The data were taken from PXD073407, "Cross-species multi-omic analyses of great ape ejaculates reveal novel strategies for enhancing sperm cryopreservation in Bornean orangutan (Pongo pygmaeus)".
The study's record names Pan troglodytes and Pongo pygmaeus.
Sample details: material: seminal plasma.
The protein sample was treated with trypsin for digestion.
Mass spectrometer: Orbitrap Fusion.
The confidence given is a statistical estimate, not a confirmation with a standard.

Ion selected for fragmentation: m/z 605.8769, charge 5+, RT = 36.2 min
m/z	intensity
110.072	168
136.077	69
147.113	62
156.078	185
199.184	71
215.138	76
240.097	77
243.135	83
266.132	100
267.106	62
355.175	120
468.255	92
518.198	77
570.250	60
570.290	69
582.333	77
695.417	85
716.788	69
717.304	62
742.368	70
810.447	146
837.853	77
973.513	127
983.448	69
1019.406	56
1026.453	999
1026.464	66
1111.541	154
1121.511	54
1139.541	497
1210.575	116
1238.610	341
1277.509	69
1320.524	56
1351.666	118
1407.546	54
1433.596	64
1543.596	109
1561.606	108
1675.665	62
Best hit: HQHGSHGGLDIVIIEEEDDSDHHLAQH (very likely, 90%)
Error: -7.6 ppm
Explained intensity: 67%
Cleavages seen: 10 of 26
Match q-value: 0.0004
Neutral mass: 3024.348 Da
Cleavage: one end was not made by the enzyme
Stretches of unproven order: H1-D10, E16-D21, A25-Q26
Peak annotations:
110.072	168	Imm-H
136.077	69	n/a
147.113	62	n/a
156.078	185	y1
199.184	71	n/a
215.138	76	internal-IE-CO
240.097	77	n/a
243.135	83	internal-IE
266.132	100	n/a
267.106	62	y2-NH3
355.175	120	y3
468.255	92	y4
518.198	77	n/a
570.250	60	n/a
570.290	69	n/a
582.333	77	n/a
695.417	85	n/a
716.788	69	y12 2+
717.304	62	n/a
742.368	70	y6
810.447	146	n/a
837.853	77	y14 2+
973.513	127	n/a
983.448	69	n/a
1019.406	56	n/a
1026.453	999	b10
1026.464	66	n/a
1111.541	154	a11
1121.511	54	b11-H2O
1139.541	497	b11
1210.575	116	n/a
1238.610	341	b12
1277.509	69	n/a
1320.524	56	n/a
1351.666	118	b13
1407.546	54	n/a
1433.596	64	n/a
1543.596	109	y13-H2O
1561.606	108	y13
1675.665	62	n/a